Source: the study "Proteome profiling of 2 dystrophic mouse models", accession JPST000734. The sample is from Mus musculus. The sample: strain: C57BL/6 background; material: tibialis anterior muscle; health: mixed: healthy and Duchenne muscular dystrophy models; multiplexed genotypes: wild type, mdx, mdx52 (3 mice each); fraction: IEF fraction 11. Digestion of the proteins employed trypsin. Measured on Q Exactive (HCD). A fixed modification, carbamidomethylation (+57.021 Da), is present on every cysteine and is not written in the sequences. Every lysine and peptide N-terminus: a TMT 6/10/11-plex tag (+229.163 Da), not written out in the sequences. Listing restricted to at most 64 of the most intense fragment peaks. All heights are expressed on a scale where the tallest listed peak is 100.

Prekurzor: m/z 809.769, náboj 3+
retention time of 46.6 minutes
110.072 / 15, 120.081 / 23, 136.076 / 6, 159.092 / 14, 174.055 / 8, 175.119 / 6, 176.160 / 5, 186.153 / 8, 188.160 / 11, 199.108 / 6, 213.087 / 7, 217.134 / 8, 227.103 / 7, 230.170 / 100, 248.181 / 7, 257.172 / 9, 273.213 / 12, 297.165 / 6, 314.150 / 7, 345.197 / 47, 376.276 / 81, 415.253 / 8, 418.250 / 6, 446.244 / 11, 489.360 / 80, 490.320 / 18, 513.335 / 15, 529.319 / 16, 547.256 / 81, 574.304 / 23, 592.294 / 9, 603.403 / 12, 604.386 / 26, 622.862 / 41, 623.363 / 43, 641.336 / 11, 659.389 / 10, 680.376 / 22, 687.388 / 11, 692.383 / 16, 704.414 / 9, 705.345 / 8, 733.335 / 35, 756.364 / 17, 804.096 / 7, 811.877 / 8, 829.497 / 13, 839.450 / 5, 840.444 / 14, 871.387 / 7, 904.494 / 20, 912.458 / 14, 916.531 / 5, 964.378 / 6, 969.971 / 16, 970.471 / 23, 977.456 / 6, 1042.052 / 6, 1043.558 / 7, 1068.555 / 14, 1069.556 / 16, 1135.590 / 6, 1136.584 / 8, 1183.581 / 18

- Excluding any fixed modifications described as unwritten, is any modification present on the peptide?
  Yes. Modification(s): oxidation on H5.

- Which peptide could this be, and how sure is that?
  DTQLH[+15.9949]LDDALRGQDDLK (90%)

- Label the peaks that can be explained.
  376.276 (y1) | 489.360 (y2) | 604.386 (y3) | 904.494 (y6) | 622.862 (y9^2) | 680.376 (y10^2) | 1042.052 (y16^2) | 345.197 (b1) | 446.244 (b2) | 574.304 (b3) | 687.388 (b4) | 840.444 (b5) | 1068.555 (b7) | 1183.581 (b8) | 592.294 (b8^2) | 912.458 (b14^2) | 969.971 (b15^2) | 418.250 (a2) | 659.389 (a4) | 804.096 (precursor-NH3^3) | 110.072 (immonium H) | 230.170 (cleaved tag) | 623.363 (y9^2 13C) | 970.471 (b15^2 13C) | 1069.556 (b7 13C)